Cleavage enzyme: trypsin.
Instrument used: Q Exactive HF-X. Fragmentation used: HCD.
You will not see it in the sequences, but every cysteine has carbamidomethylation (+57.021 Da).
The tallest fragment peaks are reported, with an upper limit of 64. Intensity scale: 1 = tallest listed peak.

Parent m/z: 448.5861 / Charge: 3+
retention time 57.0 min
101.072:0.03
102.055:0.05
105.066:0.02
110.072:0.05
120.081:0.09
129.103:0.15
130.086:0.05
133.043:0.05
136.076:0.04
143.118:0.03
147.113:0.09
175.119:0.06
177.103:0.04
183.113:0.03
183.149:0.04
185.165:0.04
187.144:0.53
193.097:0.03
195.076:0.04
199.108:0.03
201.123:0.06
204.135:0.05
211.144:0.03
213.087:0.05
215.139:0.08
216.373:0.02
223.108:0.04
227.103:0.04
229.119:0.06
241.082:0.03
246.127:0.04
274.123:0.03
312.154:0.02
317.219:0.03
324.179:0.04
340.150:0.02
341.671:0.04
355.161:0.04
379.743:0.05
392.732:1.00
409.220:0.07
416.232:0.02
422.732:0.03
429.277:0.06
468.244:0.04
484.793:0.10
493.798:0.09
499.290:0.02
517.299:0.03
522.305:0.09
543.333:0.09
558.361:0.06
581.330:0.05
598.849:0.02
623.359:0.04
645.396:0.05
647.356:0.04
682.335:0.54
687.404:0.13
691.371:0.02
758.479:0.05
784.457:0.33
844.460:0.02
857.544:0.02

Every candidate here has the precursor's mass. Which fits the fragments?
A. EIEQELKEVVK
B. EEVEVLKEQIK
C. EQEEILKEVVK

EEVEVLKEQIK, choice B. Match counts for b and y ions: 1 for A, 9 for B and 1 for C.

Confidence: 99%
Labelled peaks:
101.072: imm(Q)
102.055: a1+
129.103: y1-H2O+
130.086: y1-NH3+
147.113: y1+
241.082: b2-H2O+
340.150: b3-H2O+
379.743: y6++
429.277: y7++
484.793: y8-H2O++
493.798: y8++
499.290: y4-H2O+
517.299: y4+
543.333: y9++
598.849: y10-H2O++
645.396: y5+
758.479: y6+
857.544: y7+